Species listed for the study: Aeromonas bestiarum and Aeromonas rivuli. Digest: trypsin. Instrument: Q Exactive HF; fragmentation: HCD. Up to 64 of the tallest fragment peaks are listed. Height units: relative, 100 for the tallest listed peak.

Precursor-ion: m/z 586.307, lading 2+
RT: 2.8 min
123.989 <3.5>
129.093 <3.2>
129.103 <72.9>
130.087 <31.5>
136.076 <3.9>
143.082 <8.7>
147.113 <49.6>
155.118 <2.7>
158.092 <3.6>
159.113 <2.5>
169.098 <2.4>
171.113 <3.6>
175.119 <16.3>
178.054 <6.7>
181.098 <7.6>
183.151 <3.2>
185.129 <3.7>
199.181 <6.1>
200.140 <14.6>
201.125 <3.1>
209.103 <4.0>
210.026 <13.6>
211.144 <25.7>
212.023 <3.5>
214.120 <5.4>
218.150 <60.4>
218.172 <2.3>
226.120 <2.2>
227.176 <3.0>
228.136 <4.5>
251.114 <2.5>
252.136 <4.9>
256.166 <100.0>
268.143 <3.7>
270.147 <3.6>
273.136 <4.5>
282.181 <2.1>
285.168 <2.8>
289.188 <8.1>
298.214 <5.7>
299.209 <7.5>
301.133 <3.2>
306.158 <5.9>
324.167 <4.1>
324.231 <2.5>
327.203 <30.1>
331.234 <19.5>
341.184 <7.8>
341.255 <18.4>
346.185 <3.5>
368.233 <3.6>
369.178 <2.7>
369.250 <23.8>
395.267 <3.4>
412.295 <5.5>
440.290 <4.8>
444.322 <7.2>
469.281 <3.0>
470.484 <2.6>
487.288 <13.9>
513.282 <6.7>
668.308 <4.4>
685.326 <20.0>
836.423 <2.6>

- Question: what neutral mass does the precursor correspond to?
  Result 1170.599 Da; calc: (m/z − 1.00728) × 2.

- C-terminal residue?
  Lysine [K].

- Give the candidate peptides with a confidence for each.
  QRIDGDPTAAK
Confidence: confident

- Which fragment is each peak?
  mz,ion
129.103,y1-H2O
218.150,y2
147.113,y1
130.087,y1-NH3
685.326,b6
200.140,y2-H2O
487.288,y5
289.188,y3
341.184,internal PTAA
513.282,b4
252.136,internal PTA-H2O
268.143,b2-NH3
270.147,internal PTA
201.125,y2-NH3
469.281,y5-H2O
285.168,b2

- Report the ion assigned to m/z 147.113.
  m/z 147.113 is identified as y1, representing the last residue (K), charge 1+.